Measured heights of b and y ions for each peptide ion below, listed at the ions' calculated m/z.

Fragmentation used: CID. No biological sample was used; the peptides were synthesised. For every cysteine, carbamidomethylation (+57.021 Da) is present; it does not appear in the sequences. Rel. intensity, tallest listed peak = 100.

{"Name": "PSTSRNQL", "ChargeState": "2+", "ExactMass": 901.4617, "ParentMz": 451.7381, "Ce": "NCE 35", "peaks": {"132.102": [1, "y1+"], "185.092": [30, "b2+"], "260.160": [2, "y2+"], "286.140": [4, "b3+"], "322.162": [5, "b6++"], "359.696": [14, "y6++"], "373.172": [2, "b4+"], "374.203": [7, "y3+"], "386.191": [83, "b7++"], "403.212": [4, "y7++"], "529.273": [11, "b5+"], "530.305": [12, "y4+"], "617.337": [33, "y5+"], "643.316": [9, "b6+"], "718.384": [100, "y6+"], "771.374": [6, "b7+"], "805.416": [59, "y7+"]}}

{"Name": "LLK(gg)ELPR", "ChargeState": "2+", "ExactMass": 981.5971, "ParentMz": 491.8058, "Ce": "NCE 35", "peaks": {"175.119": [17, "y1+"], "227.175": [11, "b2+"], "272.172": [68, "y2+"], "299.682": [3, "b4++"], "356.224": [5, "b5++"], "378.722": [100, "y5++"], "385.256": [27, "y3+"], "404.750": [5, "b6++"], "435.264": [64, "y6++"], "469.313": [68, "b3+"], "514.298": [65, "y4+"], "598.356": [17, "b4+"], "711.440": [45, "b5+"], "756.436": [67, "y5+"], "808.493": [5, "b6+"], "869.520": [5, "y6+"]}}

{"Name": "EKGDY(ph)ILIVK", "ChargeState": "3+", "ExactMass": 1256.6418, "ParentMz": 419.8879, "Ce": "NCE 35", "peaks": {"147.113": [9, "y1+"], "158.087": [2, "b3++"], "180.136": [5, "y3++"], "215.600": [7, "b4++"], "236.678": [31, "y4++"], "246.181": [19, "y2+"], "258.145": [1, "b2+"], "293.220": [7, "y5++"], "315.166": [2, "b3+"], "337.115": [5, "b5++"], "359.265": [84, "y3+"], "393.657": [16, "b6++"], "414.735": [1, "y6++"], "430.193": [2, "b4+"], "450.199": [8, "b7++"], "472.349": [100, "y4+"], "500.759": [4, "y8++"], "506.741": [7, "b8++"], "556.275": [5, "b9++"], "564.807": [5, "y9++"], "585.433": [5, "y5+"], "673.223": [5, "b5+"], "786.307": [6, "b6+"]}}